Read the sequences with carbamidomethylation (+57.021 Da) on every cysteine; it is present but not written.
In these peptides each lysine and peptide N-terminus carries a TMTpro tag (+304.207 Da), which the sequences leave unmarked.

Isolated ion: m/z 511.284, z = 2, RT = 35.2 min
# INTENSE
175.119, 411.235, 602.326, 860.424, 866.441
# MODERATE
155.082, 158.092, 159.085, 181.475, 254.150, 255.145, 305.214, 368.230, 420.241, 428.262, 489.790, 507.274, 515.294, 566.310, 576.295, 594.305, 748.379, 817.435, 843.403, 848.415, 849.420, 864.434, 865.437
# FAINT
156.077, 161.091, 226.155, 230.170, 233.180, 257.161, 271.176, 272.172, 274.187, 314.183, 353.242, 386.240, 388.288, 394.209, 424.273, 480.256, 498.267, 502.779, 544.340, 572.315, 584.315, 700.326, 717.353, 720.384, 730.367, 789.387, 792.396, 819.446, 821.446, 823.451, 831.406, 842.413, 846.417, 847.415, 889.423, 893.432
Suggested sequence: DSSPGVR
Confidence: confident
Molecular formula: C36[13C]7H73N11[15N]2O15
Monoisotopic mass: 1020.5525 Da
Bond coverage: 5 of 6
Precursor neutral mass: 1020.553 Da
Order not fixed by the main ion series: P4-G5
Labelled peaks: 602.326 [y6] | 411.235 [y4-17] | 175.119 [y1] | 748.379 [b5] | 428.262 [y4] | 594.305 [b3] | 420.241 [b1] | 254.150 [int. PGV] | 155.082 [int. PG] | 158.092 [y1-17] | 576.295 [b3-18] | 305.214 [tag ion] | 566.310 [a3] | 507.274 [b2] | 515.294 [y5] | 584.315 [y6-18] | 314.183 [y3-17] | 257.161 [y2-17] | 720.384 [a5] | 498.267 [y5-17] | 730.367 [b5-18] | 274.187 [y2]

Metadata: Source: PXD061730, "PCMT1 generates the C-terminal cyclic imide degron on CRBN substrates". Species in the dataset: Homo sapiens and Mus musculus. Recorded for this sample: run type: fraction series; material: hippocampus; tmt channels: wild type and Crbn knockout mice (4 each); fraction: 7. The proteins had been digested by trypsin. Fragment spectra were generated by HCD and measured on Orbitrap Eclipse.